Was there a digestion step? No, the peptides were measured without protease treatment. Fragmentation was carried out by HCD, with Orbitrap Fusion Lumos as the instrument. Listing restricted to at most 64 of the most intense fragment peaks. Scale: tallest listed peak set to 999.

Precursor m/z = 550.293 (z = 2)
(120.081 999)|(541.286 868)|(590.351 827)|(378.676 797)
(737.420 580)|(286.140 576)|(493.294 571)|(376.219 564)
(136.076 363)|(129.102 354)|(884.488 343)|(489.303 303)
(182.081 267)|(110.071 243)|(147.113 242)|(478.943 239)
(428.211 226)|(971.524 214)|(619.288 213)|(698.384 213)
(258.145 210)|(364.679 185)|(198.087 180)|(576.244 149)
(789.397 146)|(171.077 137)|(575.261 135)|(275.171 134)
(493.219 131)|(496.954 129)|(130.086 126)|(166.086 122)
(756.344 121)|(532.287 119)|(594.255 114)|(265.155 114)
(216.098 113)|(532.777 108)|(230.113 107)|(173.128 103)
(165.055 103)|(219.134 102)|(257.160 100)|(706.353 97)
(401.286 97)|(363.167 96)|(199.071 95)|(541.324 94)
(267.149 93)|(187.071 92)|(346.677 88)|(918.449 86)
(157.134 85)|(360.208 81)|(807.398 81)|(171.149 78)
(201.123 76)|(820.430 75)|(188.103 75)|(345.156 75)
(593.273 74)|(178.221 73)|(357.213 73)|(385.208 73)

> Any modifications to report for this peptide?
None.

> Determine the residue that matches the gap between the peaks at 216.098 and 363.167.
The peaks are 147.069 apart, matching phenylalanine (F) with residue mass 147.068.

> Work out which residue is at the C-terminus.
Lysine, written K.

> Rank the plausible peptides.
QSFFTITQK
Confidence: 99%

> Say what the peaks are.
y1 (147.113), y2 (275.171), y3 (376.219), y4 (489.303), y5 (590.351), y6 (737.420), y7 (884.488), y8 (971.524), b2 (216.098), b3 (363.167), y1-H2O (129.102), y1-NH3 (130.086), y2-H2O (257.160), y2-NH3 (258.145), y6-H2O^2 (360.208), b2-H2O (198.087), b2-NH3 (199.071), b3-H2O (345.156), b5-H2O (593.273), b5-NH3 (594.255), b6-H2O (706.353), b7-H2O (807.398), a2 (188.103), precursor-H2O^2 (541.286), internal TQ (230.113), imm(F) (120.081)

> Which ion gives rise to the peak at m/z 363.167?
The ion observed at m/z 363.167 is b3. It represents the first 3 residues (QSF), charge 1+.

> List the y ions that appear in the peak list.
y1, y2, y3, y4, y5, y6, y7 and y8.

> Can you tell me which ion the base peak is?
That peak, m/z 120.081, is imm(F): the immonium ion of phenylalanine.

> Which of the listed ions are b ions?
b2 and b3.